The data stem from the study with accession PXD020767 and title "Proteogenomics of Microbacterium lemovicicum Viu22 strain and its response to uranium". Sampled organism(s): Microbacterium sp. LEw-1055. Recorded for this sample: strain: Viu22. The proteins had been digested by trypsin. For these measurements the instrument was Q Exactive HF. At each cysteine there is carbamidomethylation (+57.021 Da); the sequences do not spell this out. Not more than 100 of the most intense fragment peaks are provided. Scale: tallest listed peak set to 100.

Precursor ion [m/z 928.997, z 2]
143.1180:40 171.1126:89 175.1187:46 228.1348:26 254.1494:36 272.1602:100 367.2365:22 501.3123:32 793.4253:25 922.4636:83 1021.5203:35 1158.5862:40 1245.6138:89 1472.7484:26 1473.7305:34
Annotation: y1+ +R at 175.1187, y4+ +TPK at 501.3123, y6+ +YE at 793.4253, y7+ +E at 922.4636, y8+ +V at 1021.5203, y9+ +H at 1158.5862, y10+ +S at 1245.6138, y12+ +NI at 1472.7484, b2+ +GI at 171.1126, b3+ +T at 272.1602, b3-H2O+ at 254.1494, b4-H2O+ at 367.2365, a2+ at 143.1180, internal-IN at 228.1348
Candidate peptides:
* GITINISHVEYETPKR (99%)
Calculated mass: 1855.9792 Da
Explained intensity: 95%
Backbone bonds with an ion: 10 of 15
Protein match: Elongation factor Tu (tuf, A0A147F023)
Residues: 63-78
Precursor neutral mass: 1855.979 Da